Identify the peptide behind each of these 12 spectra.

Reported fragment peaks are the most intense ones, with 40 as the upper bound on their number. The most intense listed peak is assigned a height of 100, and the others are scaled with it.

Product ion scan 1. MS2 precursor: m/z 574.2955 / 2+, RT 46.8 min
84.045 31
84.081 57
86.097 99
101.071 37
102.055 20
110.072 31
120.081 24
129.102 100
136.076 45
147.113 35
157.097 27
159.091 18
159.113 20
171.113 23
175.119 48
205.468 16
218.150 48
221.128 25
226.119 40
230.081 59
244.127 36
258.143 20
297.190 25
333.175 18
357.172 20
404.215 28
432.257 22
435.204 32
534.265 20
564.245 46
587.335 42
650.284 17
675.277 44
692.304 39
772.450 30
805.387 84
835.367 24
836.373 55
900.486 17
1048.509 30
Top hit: VGSVLQEGC[+71.0371]GK
Posterior probability: 99%
Alternatives: none close
Modified residues: propionamide on C9 | Theoretical neutral mass: 1146.5703 Da | Bonds covered: 8 of 10 | Protein match: Succinate dehydrogenase [ubiquinone] flavoprotein subunit, mitochondrial (SDHA, P31040) | Order not shown by the fragments: G8-G10
Marked peaks: a2 129.102, L/I immonium 86.097, y7 805.387, K-NH3 immonium 84.081, y5 564.245, y6-NH3 675.277, b3-H2O 226.119, y6 692.304, Q immonium 101.071, b3 244.127, y1 147.113, y4 435.204, E-H2O immonium 84.045, y10 1048.509, b2 157.097, E immonium 102.055

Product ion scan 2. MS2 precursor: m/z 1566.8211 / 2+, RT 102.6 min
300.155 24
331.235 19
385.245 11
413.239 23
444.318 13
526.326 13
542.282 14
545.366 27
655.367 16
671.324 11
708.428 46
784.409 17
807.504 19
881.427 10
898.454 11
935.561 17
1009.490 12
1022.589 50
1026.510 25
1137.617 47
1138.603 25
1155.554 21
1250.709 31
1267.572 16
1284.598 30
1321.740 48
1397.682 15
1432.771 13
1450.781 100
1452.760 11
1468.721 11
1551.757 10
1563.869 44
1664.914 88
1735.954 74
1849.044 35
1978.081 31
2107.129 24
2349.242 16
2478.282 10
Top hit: LADLLEENQEELATIEALDSGAVYTLALK
Posterior probability: 99%
Alternatives: none close
Modified residues: none | Theoretical neutral mass: 3131.6126 Da | Bonds covered: 23 of 28 | Protein match: Mitochondrial 10-formyltetrahydrofolate dehydrogenase (ALDH1L2, Q3SY69) | Order not shown by the fragments: L1-D3, G21-A22, A27-K29
Marked peaks: y14 1450.781, y16 1664.914, y17 1735.954, y10 1022.589, y13 1321.740, y11 1137.617, y6 708.428, y15 1563.869, y18 1849.044, y19 1978.081, y12 1250.709, b11 1284.598, y5 545.366, b9 1026.510, b3 300.155, y20 2107.129, b4 413.239, b10 1155.554, y3 331.235, y7 807.504, y9 935.561, b7 784.409, b11-NH3 1267.572, b6 655.367, y22 2349.242, b12 1397.682, b5 526.326, y14-H2O 1432.771, y4 444.318, b9-NH3 1009.490, b8 898.454, b13 1468.721, a4 385.245, y23 2478.282, b8-NH3 881.427, b14-H2O 1551.757

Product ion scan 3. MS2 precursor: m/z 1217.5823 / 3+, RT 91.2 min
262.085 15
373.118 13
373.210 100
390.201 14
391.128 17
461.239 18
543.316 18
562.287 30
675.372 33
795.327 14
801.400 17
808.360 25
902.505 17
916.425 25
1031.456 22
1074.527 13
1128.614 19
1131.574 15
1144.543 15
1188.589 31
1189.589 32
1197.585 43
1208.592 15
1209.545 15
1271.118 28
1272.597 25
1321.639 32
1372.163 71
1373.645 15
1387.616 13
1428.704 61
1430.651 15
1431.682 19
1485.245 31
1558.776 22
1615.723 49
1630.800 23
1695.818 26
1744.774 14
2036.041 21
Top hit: C[+71.0371]SEGSFLLTTFPRPVTVEPMDQLDDEEGLPEK
Posterior probability: 99%
Alternatives: none close
Modified residues: propionamide on C1 | Theoretical neutral mass: 3649.7168 Da | Bonds covered: 19 of 31 | Protein match: Non-POU domain-containing octamer-binding protein (NONO, Q15233) | Order not shown by the fragments: C1-S2, G4-S5, P12-V17, P19-M20, G28-L29, P30-K32
Marked peaks: y3 373.210, y24²⁺ 1372.163, y25²⁺ 1428.704, y14 1615.723, y21²⁺ 1197.585, y23²⁺ 1321.639, y26²⁺ 1485.245, y21-H2O²⁺ 1188.589, y22²⁺ 1271.118, y14²⁺ 808.360, y8 916.425, y11 1272.597, y29²⁺ 1630.800, y9 1031.456, y27²⁺ 1558.776, b18 2036.041, y5 543.316, y7 801.400, b3 391.128, b2 262.085, y10 1144.543, y15 1744.774, b7 795.327, b3-H2O 373.118, y12 1387.616

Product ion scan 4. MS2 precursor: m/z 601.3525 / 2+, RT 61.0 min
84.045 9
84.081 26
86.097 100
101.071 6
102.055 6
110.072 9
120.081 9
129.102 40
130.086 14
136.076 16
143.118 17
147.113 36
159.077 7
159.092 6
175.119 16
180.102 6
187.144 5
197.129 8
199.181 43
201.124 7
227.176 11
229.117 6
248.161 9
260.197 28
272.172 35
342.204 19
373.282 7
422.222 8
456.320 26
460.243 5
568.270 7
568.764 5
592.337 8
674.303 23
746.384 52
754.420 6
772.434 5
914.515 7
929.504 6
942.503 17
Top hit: TIRYPDPVIK
Posterior probability: 90%
Alternatives: none close
Modified residues: none | Theoretical neutral mass: 1200.6867 Da | Bonds covered: 4 of 9 | Protein match: Small ribosomal subunit protein eS4, Y isoform 1 (RPS4Y1, P22090) | Order not shown by the fragments: T1-D6
Marked peaks: L/I immonium 86.097, b6 746.384, y1-H2O 129.102, y1 147.113, y2 260.197, y4 456.320, K-NH3 immonium 84.081, b8 942.503, Y immonium 136.076, y1-NH3 130.086, b7²⁺ 422.222, b2-H2O 197.129, a8 914.515, a2 187.144

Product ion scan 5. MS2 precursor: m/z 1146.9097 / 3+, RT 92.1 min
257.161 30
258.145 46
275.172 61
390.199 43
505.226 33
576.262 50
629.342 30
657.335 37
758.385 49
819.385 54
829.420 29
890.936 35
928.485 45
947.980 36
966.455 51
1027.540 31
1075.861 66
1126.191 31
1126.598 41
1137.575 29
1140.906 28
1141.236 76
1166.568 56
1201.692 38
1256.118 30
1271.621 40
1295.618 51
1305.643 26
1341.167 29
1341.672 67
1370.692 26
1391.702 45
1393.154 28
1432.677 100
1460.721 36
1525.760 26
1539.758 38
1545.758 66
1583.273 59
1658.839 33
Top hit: TIFTGHTAVVEDVSWHLLHESLFGSVADDQK
Posterior probability: 99%
Alternatives: none close
Modified residues: none | Theoretical neutral mass: 3437.6892 Da | Bonds covered: 17 of 30 | Protein match: Histone-binding protein RBBP4 (RBBP4, Q09028) | Order not shown by the fragments: T1-H6, V10-D12, S14-H16, S21-L22, G24-V26, Q30-K31
Marked peaks: y13 1432.677, p-NH3³⁺ 1141.236, y24²⁺ M+1 1341.672, y14 1545.758, y2 275.172, y11 1166.568, y8 819.385, y9 966.455, y12 1295.618, y5 576.262, b7 758.385, y2-NH3 258.145, b9 928.485, y25²⁺ 1391.702, y3 390.199, b12 1271.621, b6 657.335, b16²⁺ 890.936, y4 505.226, y15 1658.839, a6 629.342, y2-H2O 257.161, y22²⁺ 1256.118, b8 829.420, y24²⁺ 1341.167, p-H2O³⁺ 1140.906, y23²⁺ 1305.643, b13 1370.692

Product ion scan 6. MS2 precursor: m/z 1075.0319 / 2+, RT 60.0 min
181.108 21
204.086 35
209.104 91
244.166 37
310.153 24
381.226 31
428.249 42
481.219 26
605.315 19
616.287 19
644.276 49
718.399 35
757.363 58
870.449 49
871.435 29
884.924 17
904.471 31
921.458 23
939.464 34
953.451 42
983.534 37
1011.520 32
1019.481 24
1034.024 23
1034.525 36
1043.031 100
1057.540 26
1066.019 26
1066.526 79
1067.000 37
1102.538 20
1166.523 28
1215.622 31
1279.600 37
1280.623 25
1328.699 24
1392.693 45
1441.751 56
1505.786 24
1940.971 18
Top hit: HATGNYIIIM[+15.9949]DADLSHHPK
Posterior probability: 99%
Alternatives: none close
Modified residues: oxidation on M10 | Theoretical neutral mass: 2148.0422 Da | Bonds covered: 13 of 18 | Protein match: Dolichol-phosphate mannosyltransferase subunit 1 (DPM1, O60762) | Order not shown by the fragments: H1-A2, G4-N5, A12-D13, S15-H16, P18-K19
Marked peaks: p-CH4SO²⁺ 1043.031, b2 209.104, p-NH3²⁺ 1066.526, b7 757.363, b6 644.276, b8 870.449, y12 1392.693, b17²⁺ 953.451, b9 983.534, y2 244.166, y11 1279.600, y6 718.399, y3 381.226, y8 904.471, y10 1166.523, b5 481.219, p-H2O²⁺ 1066.019, y13 1505.786, y12-CH4SO 1328.699, y9 1019.481, b3 310.153, a2 181.108, y5 605.315, a6 616.287, y17 1940.971, b16²⁺ 884.924

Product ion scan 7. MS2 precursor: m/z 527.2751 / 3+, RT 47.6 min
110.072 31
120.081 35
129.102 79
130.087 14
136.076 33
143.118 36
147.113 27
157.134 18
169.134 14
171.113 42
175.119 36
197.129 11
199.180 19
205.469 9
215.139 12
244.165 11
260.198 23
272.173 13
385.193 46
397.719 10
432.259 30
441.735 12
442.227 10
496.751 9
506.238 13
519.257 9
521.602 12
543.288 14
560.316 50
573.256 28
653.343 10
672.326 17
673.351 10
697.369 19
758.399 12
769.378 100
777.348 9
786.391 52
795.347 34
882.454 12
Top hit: DGNVRPFPHQGSLR
Posterior probability: 90%
Alternatives: none close
Modified residues: none | Theoretical neutral mass: 1578.8015 Da | Bonds covered: 5 of 13 | Protein match: Microtubule cross-linking factor 1 (MTCL1, Q9Y4B5) | Order not shown by the fragments: D1-F7, G11-L13
Marked peaks: b7 786.391, y5 560.316, y1 175.119, F immonium 120.081, H immonium 110.072, y4 432.259, y6 697.369, y5-NH3 543.288, p-NH3³⁺ 521.602, a7 758.399, y7²⁺ 397.719, b8²⁺ 442.227

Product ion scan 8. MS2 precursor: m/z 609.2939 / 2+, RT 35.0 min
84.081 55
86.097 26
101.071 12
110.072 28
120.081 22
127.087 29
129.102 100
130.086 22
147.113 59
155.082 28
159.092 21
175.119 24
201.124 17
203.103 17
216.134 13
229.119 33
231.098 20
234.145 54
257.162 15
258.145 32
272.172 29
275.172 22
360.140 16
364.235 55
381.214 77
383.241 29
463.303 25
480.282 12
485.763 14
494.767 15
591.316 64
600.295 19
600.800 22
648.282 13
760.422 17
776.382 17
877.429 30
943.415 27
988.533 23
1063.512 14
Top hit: GPWTKEEDQK
Posterior probability: 99%
Alternatives: none close
Modified residues: none | Theoretical neutral mass: 1216.5724 Da | Bonds covered: 6 of 9 | Protein match: Myb-related protein B (MYBL2, P10244) | Order not shown by the fragments: G1-P2, E6-D8
Marked peaks: y1-H2O 129.102, y1 147.113, K-NH3 immonium 84.081, y2-NH3 258.145, y7 877.429, a2 127.087, b2 155.082, b8 943.415, y1-NH3 130.086, p-H2O²⁺ M+1 600.800, y2 275.172, W immonium 159.092, p-H2O²⁺ 600.295, y6 776.382, y2-H2O 257.162, y8 1063.512, y5 648.282, Q immonium 101.071

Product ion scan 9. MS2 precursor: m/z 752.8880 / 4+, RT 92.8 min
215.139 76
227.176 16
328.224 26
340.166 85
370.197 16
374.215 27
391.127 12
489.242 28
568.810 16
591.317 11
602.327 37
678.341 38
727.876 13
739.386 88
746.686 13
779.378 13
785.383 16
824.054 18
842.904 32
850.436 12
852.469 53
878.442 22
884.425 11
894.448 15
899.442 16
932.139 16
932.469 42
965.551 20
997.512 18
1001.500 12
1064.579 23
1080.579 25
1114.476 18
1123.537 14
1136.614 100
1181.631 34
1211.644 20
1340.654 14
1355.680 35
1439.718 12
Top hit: TLLIVSHDQGFLDDVC[+71.0371]TDIIHLDAQR
Posterior probability: 99%
Alternatives: none close
Modified residues: propionamide on C16 | Theoretical neutral mass: 3007.5073 Da | Bonds covered: 16 of 25 | Protein match: ATP-binding cassette sub-family F member 1 (ABCF1, Q8NE71) | Order not shown by the fragments: T1-L2, I4-G10, A24-R26
Marked peaks: y6 739.386, b2 215.139, y7 852.469, y24³⁺ M+1 932.469, y11²⁺ 678.341, y5 602.327, y11 1355.680, y10 1181.631, y14²⁺ 842.904, y4 489.242, y3 374.215, b3 328.224, y9 1080.579, b10 1064.579, y8 965.551, b11 1211.644, y6²⁺ 370.197, y24³⁺ 932.139, LL internal 227.176, y13²⁺ 785.383, y15²⁺ 899.442, y12²⁺ 727.876, C[+71.0371]TD internal 391.127, y10²⁺ 591.317

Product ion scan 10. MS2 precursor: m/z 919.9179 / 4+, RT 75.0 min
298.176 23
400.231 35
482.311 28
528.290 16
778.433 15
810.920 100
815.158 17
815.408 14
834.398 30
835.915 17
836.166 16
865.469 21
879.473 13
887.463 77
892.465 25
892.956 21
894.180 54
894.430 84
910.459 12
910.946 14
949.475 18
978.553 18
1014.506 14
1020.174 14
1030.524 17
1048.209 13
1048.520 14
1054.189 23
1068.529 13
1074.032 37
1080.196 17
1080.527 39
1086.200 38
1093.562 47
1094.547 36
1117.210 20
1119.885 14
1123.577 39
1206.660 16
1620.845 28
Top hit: DQDSVGEM[+15.9949]KDEGEETLNYPDTTIDLSHLQPQR
Posterior probability: 90%
Alternatives: none close
Modified residues: oxidation on M8 | Theoretical neutral mass: 3675.6482 Da | Bonds covered: 10 of 31 | Protein match: Ribosome quality control complex subunit NEMF (NEMF, O60524) | Order not shown by the fragments: D1-L16, P19-T22, H27-L28, P30-R32
Marked peaks: y14²⁺ 810.920, y9 1093.562, y3 400.231, y14 1620.845, y15²⁺ 892.465, y7 865.469, y16²⁺ 949.475, y8 978.553, y4 528.290, y10 1206.660, y6 778.433

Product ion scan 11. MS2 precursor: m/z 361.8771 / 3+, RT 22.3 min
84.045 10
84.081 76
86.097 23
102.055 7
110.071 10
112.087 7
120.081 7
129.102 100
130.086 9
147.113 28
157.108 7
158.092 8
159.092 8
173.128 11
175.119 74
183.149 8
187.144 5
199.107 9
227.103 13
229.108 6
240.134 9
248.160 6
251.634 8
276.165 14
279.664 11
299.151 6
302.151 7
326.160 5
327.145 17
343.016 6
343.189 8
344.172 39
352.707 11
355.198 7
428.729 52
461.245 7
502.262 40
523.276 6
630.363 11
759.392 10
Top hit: KVPEKPETR
Posterior probability: 99%
Alternatives: none close
Modified residues: none | Theoretical neutral mass: 1082.6084 Da | Bonds covered: 6 of 8 | Protein match: Spliceosome associated factor 3, U4/U6 recycling protein (SART3, Q15020) | Order not shown by the fragments: K1-V2, P6-E7
Marked peaks: K-NH3 immonium 84.081, y1 175.119, y7²⁺ 428.729, y4 502.262, y2 276.165, y5 630.363, E-H2O immonium 84.045, y6 759.392, y1-NH3 158.092, y4²⁺ 251.634, y1-H2O 157.108, R-NH3 immonium 112.087, PEK internal 355.198, E immonium 102.055

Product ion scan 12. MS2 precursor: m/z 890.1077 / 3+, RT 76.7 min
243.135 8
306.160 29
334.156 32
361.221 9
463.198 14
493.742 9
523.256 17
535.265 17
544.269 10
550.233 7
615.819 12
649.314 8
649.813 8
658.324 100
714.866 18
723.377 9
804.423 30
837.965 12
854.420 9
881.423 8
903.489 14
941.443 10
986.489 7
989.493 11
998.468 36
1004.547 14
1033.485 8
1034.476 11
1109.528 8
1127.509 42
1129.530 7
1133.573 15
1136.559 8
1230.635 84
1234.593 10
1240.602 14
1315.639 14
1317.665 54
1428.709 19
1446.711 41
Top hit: ALNEHHVNATLDLIEGSMTVC[+71.0371]TTK
Posterior probability: 90%
Alternatives: none close
Modified residues: propionamide on C21 | Theoretical neutral mass: 2667.2996 Da | Bonds covered: 10 of 23 | Protein match: KRR1 small subunit processome component homolog (KRR1, Q13601) | Order not shown by the fragments: A1-A9, L11-D12, T19-V20, C21-K24
Marked peaks: b12²⁺ 658.324, y10 1127.509, y9 998.468, b13 1428.709, b13²⁺ 714.866, y4 523.256, b10-H2O²⁺ 535.265, b12 1315.639, y11 1240.602, b10²⁺ 544.269, y8 941.443, y6 723.377, b9²⁺ 493.742, y7 854.420, b12-NH3²⁺ 649.813, b12-H2O²⁺ 649.314, IE internal 243.135, b9 986.489

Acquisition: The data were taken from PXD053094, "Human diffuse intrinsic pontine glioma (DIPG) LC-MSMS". In terms of species, the sample is from Homo sapiens. Sample conditions: material: anti-Flag immunoprecipitate from whole-cell lysate; extract: Flag affinity pull-down, SDS-PAGE gel bands. The digesting enzyme was trypsin. Tandem mass spectra were obtained on Q Exactive HF by means of HCD fragmentation.